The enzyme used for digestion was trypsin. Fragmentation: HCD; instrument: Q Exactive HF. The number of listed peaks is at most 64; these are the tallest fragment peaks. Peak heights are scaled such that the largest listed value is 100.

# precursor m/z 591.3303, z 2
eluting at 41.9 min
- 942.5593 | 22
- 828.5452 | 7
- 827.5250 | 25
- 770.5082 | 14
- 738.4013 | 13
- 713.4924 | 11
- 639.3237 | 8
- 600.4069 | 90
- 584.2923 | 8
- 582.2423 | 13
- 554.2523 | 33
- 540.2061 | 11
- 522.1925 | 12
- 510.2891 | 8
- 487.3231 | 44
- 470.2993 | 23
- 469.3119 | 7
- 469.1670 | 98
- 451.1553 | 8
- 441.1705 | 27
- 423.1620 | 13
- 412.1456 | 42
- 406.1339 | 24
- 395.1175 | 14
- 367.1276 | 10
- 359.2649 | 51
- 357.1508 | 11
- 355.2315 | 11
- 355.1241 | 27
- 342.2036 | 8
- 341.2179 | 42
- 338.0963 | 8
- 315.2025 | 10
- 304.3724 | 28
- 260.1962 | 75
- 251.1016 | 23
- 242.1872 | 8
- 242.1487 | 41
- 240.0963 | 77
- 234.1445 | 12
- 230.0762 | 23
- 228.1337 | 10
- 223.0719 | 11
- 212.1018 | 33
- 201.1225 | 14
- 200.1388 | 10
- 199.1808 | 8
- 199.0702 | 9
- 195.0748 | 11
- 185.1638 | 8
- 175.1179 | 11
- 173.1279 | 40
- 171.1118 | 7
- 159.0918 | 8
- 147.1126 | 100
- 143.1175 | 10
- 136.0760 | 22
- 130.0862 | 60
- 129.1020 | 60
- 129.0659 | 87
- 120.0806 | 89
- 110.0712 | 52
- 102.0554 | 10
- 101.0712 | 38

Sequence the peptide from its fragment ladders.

Precursor at m/z 591.3303 and 2+, hence neutral mass 1180.646 Da.

We read the y series from the C-terminus, starting from water plus a proton (19.018):
y1 147.1126: +128.0948 = K
y2 260.1962: +113.0836 = L/I
y3 359.2649: +99.0687 = V
y4 487.3231: +128.0582 = Q
y5 600.4069: +113.0838 = L/I
y6 713.4924: +113.0855 = L/I
y7 770.5082: +57.0158 = G
y9 942.5593: +172.0511 = a gap, perhaps D + G
Remaining mass between the last y ion and MH+: 239.09 = an open gap

b series, reading in from the N-terminus, initial value a proton (1.007):
b? 240.0963: +239.0890 = an open gap
b? 355.1241: +115.0278 = D
b? 412.1456: +57.0215 = G
b? 469.1670: +57.0214 = G

Putting the steps together: [gap 239.0890]DGGLLQVLK. This is not a full sequence. I and L are not distinguished.

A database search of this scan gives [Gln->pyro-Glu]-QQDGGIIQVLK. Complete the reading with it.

- [Gln->pyro-Glu]-QQ: calculated 239.091, observed 239.0890
The peptide's calculated mass is 1180.645 Da.

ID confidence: near certain, 99%
Ions assigned: {"y(1)": 147.1126, "y(2)": 260.1962, "y(3)": 359.2649, "y(4)": 487.3231, "y(5)": 600.4069, "y(6)": 713.4924, "y(7)": 770.5082, "y(9)": 942.5593, "b(2)": 240.0963, "b(3)": 355.1241, "b(4)": 412.1456, "b(5)": 469.1670, "y(1)-18": 129.1020, "y(1)-17": 130.0862, "y(2)-18": 242.1872, "y(4)-18": 469.3119, "y(4)-17": 470.2993, "b(2)-17": 223.0719, "b(3)-17": 338.0963, "b(4)-17": 395.1175, "b(5)-18": 451.1553, "a(2)": 212.1018, "a(5)": 441.1705, "int GI-28": 143.1175, "int GI": 171.1118, "int QV-28": 200.1388, "int QV": 228.1337, "int DGG": 230.0762, "int IQ": 242.1487, "int IQV": 341.2179, "int IIQ": 355.2315, "Imm-Q": 101.0712}